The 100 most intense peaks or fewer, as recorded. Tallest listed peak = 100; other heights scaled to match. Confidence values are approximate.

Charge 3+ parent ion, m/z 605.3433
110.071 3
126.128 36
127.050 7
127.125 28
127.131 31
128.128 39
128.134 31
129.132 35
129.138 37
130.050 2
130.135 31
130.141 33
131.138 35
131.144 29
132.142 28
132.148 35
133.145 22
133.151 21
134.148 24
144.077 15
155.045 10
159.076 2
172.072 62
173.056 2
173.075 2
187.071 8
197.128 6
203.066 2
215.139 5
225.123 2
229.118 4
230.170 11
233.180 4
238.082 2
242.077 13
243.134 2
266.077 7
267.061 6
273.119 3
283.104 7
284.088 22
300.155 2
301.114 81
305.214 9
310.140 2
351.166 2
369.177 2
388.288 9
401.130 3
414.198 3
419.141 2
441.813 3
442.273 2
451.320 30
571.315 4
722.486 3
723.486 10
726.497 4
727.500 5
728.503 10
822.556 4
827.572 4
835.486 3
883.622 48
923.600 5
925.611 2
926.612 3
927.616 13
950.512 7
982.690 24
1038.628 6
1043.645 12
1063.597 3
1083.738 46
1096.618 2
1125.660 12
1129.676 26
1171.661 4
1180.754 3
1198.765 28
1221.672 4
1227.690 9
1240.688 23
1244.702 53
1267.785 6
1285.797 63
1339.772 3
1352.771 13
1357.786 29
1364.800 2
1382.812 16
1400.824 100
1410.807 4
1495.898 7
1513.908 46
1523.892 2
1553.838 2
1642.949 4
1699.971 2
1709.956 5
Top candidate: NGEIDSDTVK[TMTpro]K[TMTpro]
How sure: near certain, 99%
Other candidates: n/a
Calculated mass: 1813.0078 Da
Intensity explained: 75%
Cleavages seen: 10 of 10
Protein's organism: Rattus norvegicus
Measured neutral mass: 1813.008 Da
Order taken from the database: none
Explained peaks: [(451.32, "y1"), (883.62, "y2"), (982.69, "y3"), (1083.74, "y4"), (1198.77, "y5"), (1285.80, "y6"), (1400.82, "y7"), (1513.91, "y8"), (1642.95, "y9"), (1699.97, "y10"), (172.07, "b2"), (301.11, "b3"), (414.20, "b4"), (1180.75, "y5-H2O"), (1267.79, "y6-H2O"), (1382.81, "y7-H2O"), (1495.90, "y8-H2O"), (155.05, "b2-NH3"), (283.10, "b3-H2O"), (284.09, "b3-NH3"), (144.08, "a2"), (273.12, "a3"), (159.08, "int GE-CO"), (187.07, "int GE"), (203.07, "int DS"), (215.14, "int EI-CO"), (225.12, "int EI-H2O"), (229.12, "int ID"), (243.13, "int EI"), (300.16, "int GEI"), (419.14, "int DSDT"), (305.21, "intact tag"), (126.13, "reporter"), (127.13, "reporter"), (127.13, "reporter"), (128.13, "reporter"), (128.13, "reporter"), (129.13, "reporter"), (129.14, "reporter"), (130.14, "reporter"), (130.14, "reporter"), (131.14, "reporter"), (131.14, "reporter"), (132.14, "reporter"), (132.15, "reporter"), (133.15, "reporter"), (133.15, "reporter"), (134.15, "reporter"), (173.08, "b2 13C")]

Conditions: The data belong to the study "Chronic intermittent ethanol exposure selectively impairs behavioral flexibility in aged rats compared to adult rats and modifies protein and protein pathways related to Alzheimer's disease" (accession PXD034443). The material is from Rattus norvegicus. Recorded for this sample: material: hippocampus; time: young adult (8 weeks old at start); tmt mix: ethanol gavage and water gavage rats; fraction: 15. Digested with trypsin. Spectrometer: Q Exactive HF.